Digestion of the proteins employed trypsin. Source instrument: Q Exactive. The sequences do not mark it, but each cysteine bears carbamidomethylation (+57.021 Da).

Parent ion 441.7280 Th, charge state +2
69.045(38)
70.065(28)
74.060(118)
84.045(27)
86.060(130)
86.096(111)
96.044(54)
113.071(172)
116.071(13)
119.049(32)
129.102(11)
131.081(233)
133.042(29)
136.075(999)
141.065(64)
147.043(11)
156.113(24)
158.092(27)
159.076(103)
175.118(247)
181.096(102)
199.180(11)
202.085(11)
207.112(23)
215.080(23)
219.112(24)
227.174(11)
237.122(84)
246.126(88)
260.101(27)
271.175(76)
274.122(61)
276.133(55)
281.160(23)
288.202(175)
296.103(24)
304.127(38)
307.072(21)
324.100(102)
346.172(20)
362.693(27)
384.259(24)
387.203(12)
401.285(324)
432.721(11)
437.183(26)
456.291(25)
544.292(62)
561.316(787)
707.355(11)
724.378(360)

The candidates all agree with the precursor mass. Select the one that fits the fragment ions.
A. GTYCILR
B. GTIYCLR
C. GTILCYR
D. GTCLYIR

Select A (GTYCILR). b and y ion matches: 8 for A, 5 for B, 4 for C and 5 for D.

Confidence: very high, 99%
Marked peaks: y1 175.118, y2 288.202, y3 401.285, y4 561.316, y4^2+ 281.160, y5 724.378, y5^2+ 362.693, b2 159.076, y1-NH3 158.092, y2-NH3 271.175, y3-NH3 384.259, y4-NH3 544.292, y5-NH3 707.355, b2-H2O 141.065, b3-H2O 304.127, a2 131.081, precursor-H2O^2+ 432.721, int. IL-CO 199.180, int. IL 227.174, int. CI-CO 246.126, int. CI 274.122, int. YC-CO 296.103, int. YC 324.100, int. CIL 387.203, int. YCI 437.183, immonium T 74.060, immonium L/I 86.096, immonium C(cam) 133.042, immonium Y 136.075